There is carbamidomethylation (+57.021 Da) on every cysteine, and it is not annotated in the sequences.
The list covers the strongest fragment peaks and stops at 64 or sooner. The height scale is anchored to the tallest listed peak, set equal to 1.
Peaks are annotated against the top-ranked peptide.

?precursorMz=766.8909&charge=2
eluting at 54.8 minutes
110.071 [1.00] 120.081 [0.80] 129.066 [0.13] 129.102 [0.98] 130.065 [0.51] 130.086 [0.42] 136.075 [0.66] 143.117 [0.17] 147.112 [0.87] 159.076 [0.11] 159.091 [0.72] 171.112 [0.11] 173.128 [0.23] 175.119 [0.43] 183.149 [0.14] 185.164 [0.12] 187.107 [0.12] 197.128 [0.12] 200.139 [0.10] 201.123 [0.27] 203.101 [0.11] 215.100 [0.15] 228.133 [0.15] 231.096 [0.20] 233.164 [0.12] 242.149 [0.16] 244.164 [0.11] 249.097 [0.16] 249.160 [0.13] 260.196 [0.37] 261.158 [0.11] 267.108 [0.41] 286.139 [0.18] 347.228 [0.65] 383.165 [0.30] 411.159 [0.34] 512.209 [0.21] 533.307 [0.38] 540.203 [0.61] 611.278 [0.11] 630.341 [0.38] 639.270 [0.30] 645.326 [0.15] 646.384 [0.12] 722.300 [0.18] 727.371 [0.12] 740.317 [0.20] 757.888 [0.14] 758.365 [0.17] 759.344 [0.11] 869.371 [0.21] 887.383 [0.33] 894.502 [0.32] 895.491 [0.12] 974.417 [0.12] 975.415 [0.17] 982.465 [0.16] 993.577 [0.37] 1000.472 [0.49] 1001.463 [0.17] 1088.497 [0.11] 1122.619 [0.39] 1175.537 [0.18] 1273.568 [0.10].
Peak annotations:
ion	m/z
y(1) +K	147.112
y(2) +L	260.196
y(3) +S	347.228
y(4) +W	533.307
y(5) +L	646.384
y(7) +TF	894.502
y(8) +V	993.577
y(9) +E	1122.619
y(10)^2 +H	630.341
b(4)	411.159
b(5) +E	540.203
b(6) +V	639.270
b(7) +T	740.317
b(8) +F	887.383
b(9) +L	1000.472
b(11) +WS	1273.568
y(1)-H2O	129.102
y(1)-NH3	130.086
b(7)-H2O	722.300
b(8)-H2O	869.371
b(9)-H2O	982.465
a(4)	383.165
a(5)	512.209
a(6)	611.278
p-H2O^2	757.888
p-NH3^2	758.365
VT-CO internal	173.128
VT internal	201.123
FL-CO internal	233.164
EH-H2O internal	249.097
FL internal	261.158
EH internal	267.108
immonium H	110.071
immonium F	120.081
immonium W	159.091
Possible identities:
* GSEHEVTFLWSLK (confidence 0.99)
PTMs: none | Calculated monoisotopic mass: 1531.7671 Da | Explained intensity: 72% | Order not fixed by the main ion series: G1-E3

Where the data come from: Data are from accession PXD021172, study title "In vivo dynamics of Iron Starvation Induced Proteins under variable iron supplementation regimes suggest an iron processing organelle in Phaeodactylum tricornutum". Sample species: Phaeodactylum tricornutum. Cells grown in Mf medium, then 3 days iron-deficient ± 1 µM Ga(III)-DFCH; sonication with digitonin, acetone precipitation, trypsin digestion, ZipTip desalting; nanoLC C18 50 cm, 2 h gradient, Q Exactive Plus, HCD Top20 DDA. Recorded for this sample: material: cells. Enzyme used for proteolysis: trypsin. The mass spectrometer used for acquisition was Q Exactive Plus.